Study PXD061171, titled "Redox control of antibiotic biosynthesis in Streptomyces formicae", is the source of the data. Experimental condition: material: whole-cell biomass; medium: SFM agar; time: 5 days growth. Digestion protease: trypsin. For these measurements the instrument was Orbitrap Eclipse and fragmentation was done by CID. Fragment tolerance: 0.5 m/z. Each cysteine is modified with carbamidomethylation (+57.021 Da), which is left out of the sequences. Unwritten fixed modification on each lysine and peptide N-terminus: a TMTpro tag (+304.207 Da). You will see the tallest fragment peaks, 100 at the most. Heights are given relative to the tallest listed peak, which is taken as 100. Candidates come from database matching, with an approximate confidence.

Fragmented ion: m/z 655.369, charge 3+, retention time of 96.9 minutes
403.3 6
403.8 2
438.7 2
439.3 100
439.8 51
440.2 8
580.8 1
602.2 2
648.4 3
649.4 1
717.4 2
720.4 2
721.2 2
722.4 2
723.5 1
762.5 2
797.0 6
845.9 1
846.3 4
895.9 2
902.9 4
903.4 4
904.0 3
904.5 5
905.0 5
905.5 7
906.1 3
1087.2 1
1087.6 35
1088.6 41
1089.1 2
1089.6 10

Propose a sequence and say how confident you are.
1) GRFPDPVELFEVVR | 99%

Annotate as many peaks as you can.
439.3 is b5++, 648.4 is b3-NH3, 846.3 is b12++, 1087.6 is y9

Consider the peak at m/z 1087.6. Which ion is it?
That peak, m/z 1087.6, is y9: the last 9 residues (PVELFEVVR), charge 1+.

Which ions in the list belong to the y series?
y9.

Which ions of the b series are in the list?
b5 and b12.